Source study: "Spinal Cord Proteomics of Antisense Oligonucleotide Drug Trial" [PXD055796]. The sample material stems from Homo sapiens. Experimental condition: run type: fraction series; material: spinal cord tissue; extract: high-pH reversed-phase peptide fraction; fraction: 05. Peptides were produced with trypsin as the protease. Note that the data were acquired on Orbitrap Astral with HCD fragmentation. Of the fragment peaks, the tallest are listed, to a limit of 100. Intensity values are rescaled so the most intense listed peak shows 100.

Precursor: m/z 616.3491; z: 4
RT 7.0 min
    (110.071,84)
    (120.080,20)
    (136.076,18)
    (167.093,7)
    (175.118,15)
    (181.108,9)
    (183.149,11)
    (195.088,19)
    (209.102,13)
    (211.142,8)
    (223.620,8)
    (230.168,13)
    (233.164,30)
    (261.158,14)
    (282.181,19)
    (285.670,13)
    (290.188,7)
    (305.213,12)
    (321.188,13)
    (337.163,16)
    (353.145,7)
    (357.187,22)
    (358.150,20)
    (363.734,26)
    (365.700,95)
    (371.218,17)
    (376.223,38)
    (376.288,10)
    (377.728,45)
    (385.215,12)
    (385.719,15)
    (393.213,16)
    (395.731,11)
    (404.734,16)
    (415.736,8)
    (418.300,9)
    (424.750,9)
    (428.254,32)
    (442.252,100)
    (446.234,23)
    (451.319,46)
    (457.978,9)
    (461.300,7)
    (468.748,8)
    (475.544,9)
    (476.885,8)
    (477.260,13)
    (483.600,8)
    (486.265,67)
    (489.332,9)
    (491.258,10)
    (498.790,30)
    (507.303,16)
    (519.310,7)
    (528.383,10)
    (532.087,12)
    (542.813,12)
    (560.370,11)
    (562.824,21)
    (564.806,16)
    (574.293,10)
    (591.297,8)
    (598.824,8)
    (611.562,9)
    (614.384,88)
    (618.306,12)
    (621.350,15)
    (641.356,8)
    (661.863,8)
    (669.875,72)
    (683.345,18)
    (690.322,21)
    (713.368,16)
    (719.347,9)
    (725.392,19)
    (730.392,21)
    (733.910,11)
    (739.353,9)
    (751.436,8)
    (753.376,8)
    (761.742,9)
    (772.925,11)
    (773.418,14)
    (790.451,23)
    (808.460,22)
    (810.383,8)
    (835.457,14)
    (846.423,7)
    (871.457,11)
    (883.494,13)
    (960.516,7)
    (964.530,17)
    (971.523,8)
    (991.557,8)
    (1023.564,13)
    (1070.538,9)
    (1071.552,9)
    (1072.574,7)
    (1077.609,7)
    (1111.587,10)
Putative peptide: (tmtpro)-LAAGHELQPLAIVDQRPSSR
Estimated probability: 99%
Other possibilities: none found
Mods: a TMTpro tag on the N-terminus | Precursor mass error: -2.2 ppm | Matched intensity: 41% | Bond coverage: 12 of 19 | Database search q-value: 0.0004 | From protein: Gap junction alpha-1 protein (GJA1, P17302) | Position in protein: 347-366 | Protein's organism: Homo sapiens | Observed mass: 2461.367 Da | Residues the ladder does not order: G4-H5, A11-D14, Q15-R16, P17-S19
Annotated peaks: b6²⁺ = 442.252; y6²⁺ = 365.700; immonium H = 110.071; y12²⁺ = 669.875; b5²⁺ = 377.728; b7²⁺ = 498.790; y14²⁺ = 790.451; y4 = 446.234; y6-NH3²⁺ = 357.187; y6 = 730.392; b8²⁺ = 562.824; internal-PLA = 282.181; y13-NH3²⁺ = 725.392; y6-NH3 = 713.368; y10²⁺ = 564.806; internal-AAGH = 337.163; y11²⁺ = 621.350; y1 = 175.118; b6 = 883.494; intact tag = 305.213; y13²⁺ = 733.910; b3 = 560.370; y10-NH3 = 1111.587; b2 = 489.332; b1 = 418.300; y4²⁺ = 223.620; b12-NH3²⁺ = 751.436